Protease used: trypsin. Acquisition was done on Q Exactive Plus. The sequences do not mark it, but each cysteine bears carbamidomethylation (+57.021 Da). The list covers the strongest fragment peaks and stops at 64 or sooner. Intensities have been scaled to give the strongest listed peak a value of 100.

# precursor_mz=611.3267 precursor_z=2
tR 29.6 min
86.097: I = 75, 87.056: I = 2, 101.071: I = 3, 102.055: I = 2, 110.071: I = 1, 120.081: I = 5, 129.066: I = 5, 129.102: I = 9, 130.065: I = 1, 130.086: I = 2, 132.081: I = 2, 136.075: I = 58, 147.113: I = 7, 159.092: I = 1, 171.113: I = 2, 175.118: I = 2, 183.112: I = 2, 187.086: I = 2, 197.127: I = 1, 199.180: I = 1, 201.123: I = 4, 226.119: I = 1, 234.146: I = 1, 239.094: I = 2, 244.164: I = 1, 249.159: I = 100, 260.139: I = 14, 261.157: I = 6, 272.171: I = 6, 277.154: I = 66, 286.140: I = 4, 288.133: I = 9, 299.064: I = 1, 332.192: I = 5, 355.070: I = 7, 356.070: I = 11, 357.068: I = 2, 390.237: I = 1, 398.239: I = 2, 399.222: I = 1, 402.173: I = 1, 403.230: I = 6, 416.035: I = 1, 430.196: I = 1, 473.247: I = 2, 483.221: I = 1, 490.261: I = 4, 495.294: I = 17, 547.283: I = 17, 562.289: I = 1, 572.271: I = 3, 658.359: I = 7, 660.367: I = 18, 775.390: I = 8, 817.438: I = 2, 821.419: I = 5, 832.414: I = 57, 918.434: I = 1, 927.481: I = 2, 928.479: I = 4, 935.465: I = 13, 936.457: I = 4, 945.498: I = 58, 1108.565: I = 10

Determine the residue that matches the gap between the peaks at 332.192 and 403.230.
For a gap of 71.038, the match is alanine (A), with residue mass 71.037.

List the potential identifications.
IYIGDLGSAANK
Estimated probability: 99%
Other candidates: none

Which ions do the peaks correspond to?
y1 = 147.11; y2 = 261.16; y3 = 332.19; y4 = 403.23; y5 = 490.26; y6 = 547.28; y7 = 660.37; y8 = 775.39; y9 = 832.41; y10 = 945.50; y11 = 1108.57; b2 = 277.15; b3 = 390.24; b5 = 562.29; y1-H2O = 129.10; y1-NH3 = 130.09; y10-H2O = 927.48; y10-NH3 = 928.48; a2 = 249.16; int IG = 171.11; int IGD = 286.14; int IGDL = 399.22; imm. L/I = 86.10; imm. N = 87.06; imm. Y = 136.08

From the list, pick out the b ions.
b2, b3 and b5.

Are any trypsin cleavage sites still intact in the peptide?
The peptide contains none.

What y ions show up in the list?
y1, y2, y3, y4, y5, y6, y7, y8, y9, y10 and y11.